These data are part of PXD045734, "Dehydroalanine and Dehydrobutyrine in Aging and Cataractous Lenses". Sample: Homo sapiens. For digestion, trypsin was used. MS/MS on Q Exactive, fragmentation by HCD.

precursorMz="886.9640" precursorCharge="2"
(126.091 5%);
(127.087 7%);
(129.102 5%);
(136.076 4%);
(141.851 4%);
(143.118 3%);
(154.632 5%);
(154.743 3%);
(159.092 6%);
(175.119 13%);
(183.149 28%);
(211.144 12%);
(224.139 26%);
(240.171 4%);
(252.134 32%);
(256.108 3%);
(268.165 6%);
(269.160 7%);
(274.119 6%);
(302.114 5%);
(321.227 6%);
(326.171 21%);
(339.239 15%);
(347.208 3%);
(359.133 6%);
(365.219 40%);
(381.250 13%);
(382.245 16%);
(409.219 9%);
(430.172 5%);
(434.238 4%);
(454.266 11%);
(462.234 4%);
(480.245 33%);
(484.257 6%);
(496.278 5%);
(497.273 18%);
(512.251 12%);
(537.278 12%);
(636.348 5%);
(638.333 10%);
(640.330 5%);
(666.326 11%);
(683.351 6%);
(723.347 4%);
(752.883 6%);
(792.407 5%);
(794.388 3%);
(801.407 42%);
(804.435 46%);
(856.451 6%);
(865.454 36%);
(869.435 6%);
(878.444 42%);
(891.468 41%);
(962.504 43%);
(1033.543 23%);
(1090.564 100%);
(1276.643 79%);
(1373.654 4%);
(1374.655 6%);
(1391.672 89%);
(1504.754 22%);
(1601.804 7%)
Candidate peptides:
* K[Carbamyl]PIDWGAASPAVQSFR: 90%
PTMs: carbamylation on K1
Bonds covered: 13 of 15
Protein: Gamma-crystallin S (CRYGS, P22914)
Location: 159-174
Measured neutral mass: 1771.913 Da
Order not fixed by the main ion series: P10-A11, S14-F15
Matched peaks: 175.119 y1, 409.219 y3, 537.278 y4, 636.348 y5, 804.435 y7, 891.468 y8, 962.504 y9, 1033.543 y10, 1090.564 y11, 1276.643 y12, 1391.672 y13, 1504.754 y14, 752.883 y14(2+), 1601.804 y15, 801.407 y15(2+), 269.160 b2, 382.245 b3, 497.273 b4, 683.351 b5, 1373.654 y13-H2O, 1374.655 y13-NH3, 792.407 y15-H2O(2+), 252.134 b2-NH3, 365.219 b3-NH3, 480.245 b4-NH3, 666.326 b5-NH3, 723.347 b6-NH3, 794.388 b7-NH3, 878.444 prec-NH3(2+), 183.149 int(PI-CO), 211.144 int(PI), 268.165 int(PAV), 274.119 int(DW-CO), 302.114 int(DW), 326.171 int(PID), 359.133 int(DWG), 430.172 int(DWGA), 462.234 int(VQSF), 512.251 int(PIDW), 159.092 imm. W